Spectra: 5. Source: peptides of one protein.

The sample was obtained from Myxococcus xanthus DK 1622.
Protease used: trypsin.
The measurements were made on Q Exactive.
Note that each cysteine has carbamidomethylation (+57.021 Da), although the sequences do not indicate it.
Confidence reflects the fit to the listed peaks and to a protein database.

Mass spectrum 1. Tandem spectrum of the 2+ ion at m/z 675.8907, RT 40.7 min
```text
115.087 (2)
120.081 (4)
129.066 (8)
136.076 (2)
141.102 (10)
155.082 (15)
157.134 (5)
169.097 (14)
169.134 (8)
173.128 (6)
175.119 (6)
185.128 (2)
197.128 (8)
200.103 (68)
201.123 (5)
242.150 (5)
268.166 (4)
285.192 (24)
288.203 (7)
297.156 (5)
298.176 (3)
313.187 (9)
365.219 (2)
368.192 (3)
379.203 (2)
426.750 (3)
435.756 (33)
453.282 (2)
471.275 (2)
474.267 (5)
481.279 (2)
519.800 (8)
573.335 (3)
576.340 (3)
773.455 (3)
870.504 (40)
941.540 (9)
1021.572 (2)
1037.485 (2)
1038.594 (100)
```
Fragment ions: y10 = 1038.594 | b3 = 200.103 | y8 = 870.504 | y8(2+) = 435.756 | a4 = 285.192 | int. PA = 169.097 | int. PA-CO = 141.102 | y9 = 941.540 | b4 = 313.187 | int. PV = 197.128 | b2 = 129.066 | y10(2+) = 519.800 | int. PV-CO = 169.134 | y2 = 288.203 | int. VT-CO = 173.128 | y1 = 175.119 | y4 = 474.267 | int. GAL = 242.150 | int. AL-CO = 157.134 | int. VT = 201.123 | int. APV = 268.166 | y5 = 573.335 | y7 = 773.455 | y8-H2O(2+) = 426.750 | int. PVT = 298.176 | y11(2+) = 576.340 | a6 = 453.282 | int. AL = 185.128 | y9(2+) = 471.275 | int. PAPV = 365.219 | b6 = 481.279 | y10-NH3 = 1021.572
Leading candidate: AGALPAPVTVGEIR, probability 99%

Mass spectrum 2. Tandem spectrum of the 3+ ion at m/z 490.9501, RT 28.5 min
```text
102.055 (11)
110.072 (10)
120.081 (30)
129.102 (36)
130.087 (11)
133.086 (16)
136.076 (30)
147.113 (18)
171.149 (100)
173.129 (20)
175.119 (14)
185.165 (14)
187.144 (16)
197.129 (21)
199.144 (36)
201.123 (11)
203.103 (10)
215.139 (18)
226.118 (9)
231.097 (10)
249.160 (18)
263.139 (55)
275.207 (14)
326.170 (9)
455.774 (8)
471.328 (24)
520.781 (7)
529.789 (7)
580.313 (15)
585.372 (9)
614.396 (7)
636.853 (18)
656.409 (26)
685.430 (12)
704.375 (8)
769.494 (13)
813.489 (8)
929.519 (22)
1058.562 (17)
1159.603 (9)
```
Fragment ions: a2 = 171.149 | y1-H2O = 129.102 | b2 = 199.144 | y6 = 656.409 | y4 = 471.328 | y8 = 929.519 | int. PV = 197.129 | int. LT = 215.139 | y1 = 147.113 | y11(2+) = 636.853 | y9 = 1058.562 | int. LT-CO = 187.144 | y10(2+) = 580.313 | y2 = 275.207 | y7 = 769.494 | y1-NH3 = 130.087 | imm. E = 102.055 | int. TE = 231.097 | int. TE-CO = 203.103 | y5 = 585.372 | y10 = 1159.603 | y9(2+) = 529.789 | y9-H2O(2+) = 520.781
Leading candidate: VVLTECIANPVKK, probability 99%

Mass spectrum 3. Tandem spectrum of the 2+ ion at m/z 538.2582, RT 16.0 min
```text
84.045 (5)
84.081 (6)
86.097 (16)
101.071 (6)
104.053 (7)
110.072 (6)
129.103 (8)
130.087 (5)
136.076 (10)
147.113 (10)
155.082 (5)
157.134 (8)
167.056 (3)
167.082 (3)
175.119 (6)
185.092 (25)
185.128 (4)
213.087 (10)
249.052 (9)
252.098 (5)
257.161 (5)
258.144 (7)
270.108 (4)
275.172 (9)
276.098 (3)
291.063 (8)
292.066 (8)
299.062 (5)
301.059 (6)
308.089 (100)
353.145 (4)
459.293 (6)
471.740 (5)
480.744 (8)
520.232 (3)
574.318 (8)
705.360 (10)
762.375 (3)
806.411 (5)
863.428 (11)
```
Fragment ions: a2 = 185.092 | imm. L/I = 86.097 | y8 = 863.428 | b2 = 213.087 | y1 = 147.113 | y6 = 705.360 | y2 = 275.172 | y1-H2O = 129.103 | y9(2+) = 480.744 | int. AI-CO = 157.134 | y5 = 574.318 | y2-NH3 = 258.144 | imm. M = 104.053 | imm. K-NH3 = 84.081 | imm. Q = 101.071 | y4 = 459.293 | b3-H2O = 252.098 | y1-NH3 = 130.087 | imm. Q-NH3 = 84.045 | y9-H2O(2+) = 471.740 | y2-H2O = 257.161 | y7 = 806.411 | int. PG = 155.082 | b3 = 270.108 | int. AI = 185.128 | b4-H2O = 353.145
Leading candidate: DPGTMDAIQK, probability 99%

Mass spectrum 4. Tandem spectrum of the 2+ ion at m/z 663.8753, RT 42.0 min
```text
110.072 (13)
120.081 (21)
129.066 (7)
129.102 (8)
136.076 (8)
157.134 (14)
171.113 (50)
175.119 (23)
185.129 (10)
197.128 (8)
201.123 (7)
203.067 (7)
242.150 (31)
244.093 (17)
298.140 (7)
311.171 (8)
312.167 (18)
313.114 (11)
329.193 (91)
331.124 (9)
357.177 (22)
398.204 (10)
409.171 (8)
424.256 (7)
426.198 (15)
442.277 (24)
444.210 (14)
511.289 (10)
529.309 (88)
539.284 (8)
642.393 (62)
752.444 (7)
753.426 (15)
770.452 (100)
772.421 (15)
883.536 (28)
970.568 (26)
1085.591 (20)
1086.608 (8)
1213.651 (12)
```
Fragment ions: y7 = 770.452 | y3 = 329.193 | y5 = 529.309 | y6 = 642.393 | b2 = 171.113 | b3 = 242.150 | y8 = 883.536 | y9 = 970.568 | y4 = 442.277 | y1 = 175.119 | b4 = 357.177 | y10 = 1085.591 | y3-NH3 = 312.167 | int. GAD = 244.093 | y7-NH3 = 753.426 | b5-H2O = 426.198 | b5 = 444.210 | y12 = 1213.651 | int. GADS = 331.124 | b6-H2O = 539.284 | int. GA = 129.066 | int. DS = 203.067 | int. SI = 201.123 | y7-H2O = 752.444
Leading candidate: LGADSIQISLPGR, probability 99%

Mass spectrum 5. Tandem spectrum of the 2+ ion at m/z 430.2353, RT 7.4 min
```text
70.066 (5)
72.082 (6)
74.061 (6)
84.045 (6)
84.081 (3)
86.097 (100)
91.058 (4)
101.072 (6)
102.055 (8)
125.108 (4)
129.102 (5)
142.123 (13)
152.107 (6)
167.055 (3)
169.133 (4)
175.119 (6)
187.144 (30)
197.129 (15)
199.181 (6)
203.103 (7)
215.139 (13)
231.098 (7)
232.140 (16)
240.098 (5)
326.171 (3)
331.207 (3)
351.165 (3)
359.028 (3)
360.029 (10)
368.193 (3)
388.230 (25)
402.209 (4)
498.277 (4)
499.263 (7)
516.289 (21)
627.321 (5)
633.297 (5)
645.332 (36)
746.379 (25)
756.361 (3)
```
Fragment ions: imm. L/I = 86.097 | y6 = 645.332 | a2 = 187.144 | y7 = 746.379 | y4 = 388.230 | y5 = 516.289 | y2 = 232.140 | b2-H2O = 197.129 | b2 = 215.139 | imm. E = 102.055 | int. TE-CO = 203.103 | int. TE = 231.098 | y5-NH3 = 499.263 | imm. V = 72.082 | imm. Q = 101.072 | y1 = 175.119 | imm. E-H2O = 84.045 | imm. T = 74.061 | y6-H2O = 627.321 | b3-H2O = 326.171 | y3 = 331.207
Leading candidate: LTEQGVGR, probability 99%

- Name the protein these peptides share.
  Protein translocase subunit SecD (secD, Q1D3B6).

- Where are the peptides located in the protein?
  DPGTMDAIQK (121-130), LGADSIQISLPGR (190-202), VVLTECIANPVKK (278-290), LTEQGVGR (342-349), AGALPAPVTVGEIR (402-415).

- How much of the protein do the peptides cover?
  Sequence coverage: 58/590 residues, 10%.